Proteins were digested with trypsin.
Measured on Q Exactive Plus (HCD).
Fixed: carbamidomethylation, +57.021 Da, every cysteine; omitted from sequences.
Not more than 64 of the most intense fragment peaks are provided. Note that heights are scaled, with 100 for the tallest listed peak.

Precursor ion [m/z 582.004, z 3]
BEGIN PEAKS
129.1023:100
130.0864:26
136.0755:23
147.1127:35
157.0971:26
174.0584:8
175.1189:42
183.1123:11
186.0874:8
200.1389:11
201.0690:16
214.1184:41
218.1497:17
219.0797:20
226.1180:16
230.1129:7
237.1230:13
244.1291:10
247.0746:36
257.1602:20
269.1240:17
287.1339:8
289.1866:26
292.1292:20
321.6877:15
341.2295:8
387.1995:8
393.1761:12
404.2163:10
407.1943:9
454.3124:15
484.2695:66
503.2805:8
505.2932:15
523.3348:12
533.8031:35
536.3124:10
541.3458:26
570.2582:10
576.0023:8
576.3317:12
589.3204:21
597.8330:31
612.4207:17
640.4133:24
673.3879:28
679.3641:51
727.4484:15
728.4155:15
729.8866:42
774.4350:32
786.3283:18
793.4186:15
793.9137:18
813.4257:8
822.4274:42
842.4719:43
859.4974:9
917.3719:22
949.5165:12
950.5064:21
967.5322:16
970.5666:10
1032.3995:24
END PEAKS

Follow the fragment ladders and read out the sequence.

Neutral mass 1742.990 Da (precursor m/z 582.004, 3+).

y series, read from the C-terminus, starting from water plus a proton (19.018):
y1 147.1127: +128.0949 = K
y2 218.1497: +71.0370 = A
y3 289.1866: +71.0369 = A
y4 404.2163: +115.0297 = D
y5 503.2805: +99.0642 = V
y7 673.3879: +170.1074 = a gap consistent with A + V, or G + L/I
y8 774.4350: +101.0471 = T
Delta (MH+ - last y): 969.56 = unidentified residues

b ions in order from the N-terminus, measured from a proton (1.007):
b 341.2295: +340.2222 = unidentified residues
b 454.3124: +113.0829 = L/I
b 541.3458: +87.0334 = S
b 640.4133: +99.0675 = V
b 727.4484: +87.0351 = S
b 842.4719: +115.0235 = D
b 970.5666: +128.0947 = K

That gives <340.2222>LSVSDKT<170.1074>VDAAK; these steps do not settle the rest. L = Leu or Ile.

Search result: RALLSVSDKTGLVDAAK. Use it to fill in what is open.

340.2222 = RAL (calculated 340.222)
170.1074 = GL (calculated 170.106)
The whole peptide comes to 1742.989 Da, against 1742.990 measured.

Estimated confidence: confident, 99%
Ions assigned: y(1)-18 129.1023 | y(1)-17 130.0864 | y(1) 147.1127 | y(2)-18 200.1389 | y(2) 218.1497 | y(3) 289.1866 | b(3) 341.2295 | y(4) 404.2163 | b(4) 454.3124 | y(5) 503.2805 | b(5)-18 523.3348 | b(10)^2+ 536.3124 | b(5) 541.3458 | parent-18^3+ 576.0023 | parent-17^3+ 576.3317 | a(6) 612.4207 | b(6) 640.4133 | y(7) 673.3879 | b(7) 727.4484 | b(14)^2+ 728.4155 | y(8) 774.4350 | b(8) 842.4719 | b(9) 970.5666